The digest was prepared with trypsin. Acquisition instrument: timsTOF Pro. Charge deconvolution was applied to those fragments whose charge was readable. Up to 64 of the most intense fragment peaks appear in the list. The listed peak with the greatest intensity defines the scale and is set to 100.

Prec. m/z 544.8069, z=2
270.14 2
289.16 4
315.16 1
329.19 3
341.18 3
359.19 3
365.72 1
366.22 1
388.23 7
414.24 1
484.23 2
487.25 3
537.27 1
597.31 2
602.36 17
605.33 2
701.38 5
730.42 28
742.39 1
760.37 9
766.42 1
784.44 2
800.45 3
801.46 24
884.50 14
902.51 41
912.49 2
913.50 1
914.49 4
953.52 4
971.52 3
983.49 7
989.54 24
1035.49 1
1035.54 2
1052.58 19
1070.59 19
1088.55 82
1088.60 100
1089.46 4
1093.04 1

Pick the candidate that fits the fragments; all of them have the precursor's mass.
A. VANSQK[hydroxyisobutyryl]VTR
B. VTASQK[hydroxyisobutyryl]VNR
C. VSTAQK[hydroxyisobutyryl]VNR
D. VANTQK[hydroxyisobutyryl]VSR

VSTAQK[hydroxyisobutyryl]VNR, listed as C.

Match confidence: 90%
Annotated peaks: 289.16 = y2, 388.23 = y3, 602.36 = y4, 730.42 = y5, 365.72 = y5 2+, 801.46 = y6, 902.51 = y7, 989.54 = y8, 359.19 = b4, 487.25 = b5, 701.38 = b6, 800.45 = b7, 914.49 = b8, 784.44 = y6-NH3, 884.50 = y7-H2O, 971.52 = y8-H2O, 270.14 = b3-H2O, 341.18 = b4-H2O, 1088.60 = prec, 414.24 = int. AQK[hydroxyisobutyryl]